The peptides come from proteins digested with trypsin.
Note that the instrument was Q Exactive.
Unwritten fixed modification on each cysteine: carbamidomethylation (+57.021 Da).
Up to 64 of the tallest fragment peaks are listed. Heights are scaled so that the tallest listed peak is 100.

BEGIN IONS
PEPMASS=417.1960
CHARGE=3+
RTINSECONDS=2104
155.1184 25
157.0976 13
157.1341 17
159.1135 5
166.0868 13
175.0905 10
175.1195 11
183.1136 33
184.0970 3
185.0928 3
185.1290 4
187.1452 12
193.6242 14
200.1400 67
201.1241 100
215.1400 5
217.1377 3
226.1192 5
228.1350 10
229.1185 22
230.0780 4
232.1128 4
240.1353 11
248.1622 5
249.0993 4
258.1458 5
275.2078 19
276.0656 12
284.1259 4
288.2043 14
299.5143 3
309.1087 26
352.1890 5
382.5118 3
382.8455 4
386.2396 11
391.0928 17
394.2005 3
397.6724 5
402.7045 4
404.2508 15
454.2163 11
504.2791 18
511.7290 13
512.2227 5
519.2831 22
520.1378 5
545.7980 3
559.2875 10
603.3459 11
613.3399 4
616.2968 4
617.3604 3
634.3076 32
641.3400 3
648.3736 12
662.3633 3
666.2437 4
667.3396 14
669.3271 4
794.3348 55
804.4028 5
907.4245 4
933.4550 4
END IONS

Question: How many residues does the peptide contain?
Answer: Residues: 10.

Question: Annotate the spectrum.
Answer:
  275.21 y2
  404.25 y3
  519.28 y4
  634.31 y5
  794.33 y6
  397.67 y6++
  907.42 y7
  454.22 y7++
  511.73 y8++
  228.14 b2
  386.24 y3-H2O
  193.62 y3-H2O++
  616.30 y5-H2O
  200.14 a2
  391.09 internal-CDD
  520.14 internal-CDDE

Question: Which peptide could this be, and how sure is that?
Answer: NIDLCDDEKK
Probability correct: 90%
Other possibilities: NLDLCDDEKK, 5%
The I/L forms fit the peaks equally well.

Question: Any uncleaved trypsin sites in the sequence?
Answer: 1 found, after K9.

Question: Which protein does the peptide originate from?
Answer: Thioredoxin domain-containing protein (THAPSDRAFT_24932, B8CCU1, Thalassiosira pseudonana), residues 128 to 137; the same sequence is also encoded elsewhere (other genes: 1).

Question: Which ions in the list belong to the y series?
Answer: y2, y3, y4, y5, y6, y7 and y8.